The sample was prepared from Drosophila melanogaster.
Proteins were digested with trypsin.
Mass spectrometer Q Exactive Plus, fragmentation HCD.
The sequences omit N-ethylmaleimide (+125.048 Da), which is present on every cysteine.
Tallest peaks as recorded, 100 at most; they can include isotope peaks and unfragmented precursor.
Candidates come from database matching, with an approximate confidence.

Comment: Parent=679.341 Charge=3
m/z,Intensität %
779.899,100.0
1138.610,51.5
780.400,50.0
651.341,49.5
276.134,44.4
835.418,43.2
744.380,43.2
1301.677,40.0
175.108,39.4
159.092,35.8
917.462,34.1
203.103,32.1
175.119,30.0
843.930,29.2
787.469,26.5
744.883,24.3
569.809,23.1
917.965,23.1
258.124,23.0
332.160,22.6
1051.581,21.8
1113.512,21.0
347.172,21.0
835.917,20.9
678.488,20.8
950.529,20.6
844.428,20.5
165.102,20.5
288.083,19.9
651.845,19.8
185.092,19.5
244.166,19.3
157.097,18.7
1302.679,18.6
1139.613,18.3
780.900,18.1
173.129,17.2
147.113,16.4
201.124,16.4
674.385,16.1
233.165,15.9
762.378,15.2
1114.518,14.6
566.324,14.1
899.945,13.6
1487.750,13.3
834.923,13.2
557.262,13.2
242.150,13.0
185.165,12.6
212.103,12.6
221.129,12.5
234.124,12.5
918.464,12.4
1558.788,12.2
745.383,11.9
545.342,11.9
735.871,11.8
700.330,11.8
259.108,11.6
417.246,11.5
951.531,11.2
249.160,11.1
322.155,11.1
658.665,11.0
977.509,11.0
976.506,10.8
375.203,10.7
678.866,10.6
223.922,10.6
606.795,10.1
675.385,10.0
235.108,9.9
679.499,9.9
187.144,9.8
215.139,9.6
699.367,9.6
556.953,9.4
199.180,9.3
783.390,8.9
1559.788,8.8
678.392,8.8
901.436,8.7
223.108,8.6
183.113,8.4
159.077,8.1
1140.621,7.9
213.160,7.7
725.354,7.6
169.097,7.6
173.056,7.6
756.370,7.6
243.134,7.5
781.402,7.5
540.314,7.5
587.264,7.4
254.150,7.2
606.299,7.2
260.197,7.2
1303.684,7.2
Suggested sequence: TTFQAWYSTYLEKLER
P(correct): 99%
Modifications: none; Calculated monoisotopic mass: 2035.0051 Da; Share of listed intensity explained: 65%; Bond coverage: 13 of 15; From protein: HEAT repeat-containing protein 1 homolog (Heatr1, Q9VM75); Order not shown by the fragments: L14-E15
Peak annotations: 159.092 = W immonium, 175.108 = a2, 175.119 = y1, 185.092 = b2-H2O, 203.103 = b2, 215.139 = LE-CO internal, 243.134 = LE internal, 258.124 = AW internal, 276.134 = FQ internal, 332.160 = b3-H2O, 347.172 = FQA internal, 417.246 = y3, 545.342 = y4, 569.809 = y9^2, 651.341 = y10^2, 651.845 = y10^2 M+1, 674.385 = y5, 675.385 = y5 M+1, 735.871 = y11-NH3^2, 744.380 = y11^2, 744.883 = y11^2 M+1, 745.383 = y11^2 M+2, 779.899 = y12^2, 780.400 = y12^2 M+1, 780.900 = y12^2 M+2, 781.402 = y12^2 M+3, 787.469 = y6, 834.923 = y13-H2O^2, 835.418 = y13-NH3^2, 835.917 = y13-NH3^2 M+1, 843.930 = y13^2, 844.428 = y13^2 M+1, 917.462 = y14^2, 917.965 = y14^2 M+1, 918.464 = y14^2 M+2, 950.529 = y7, 951.531 = y7 M+1, 1051.581 = y8, 1138.610 = y9, 1139.613 = y9 M+1, 1140.621 = y9 M+2, 1301.677 = y10, 1302.679 = y10 M+1, 1303.684 = y10 M+2, 1487.750 = y11, 1558.788 = y12, 1559.788 = y12 M+1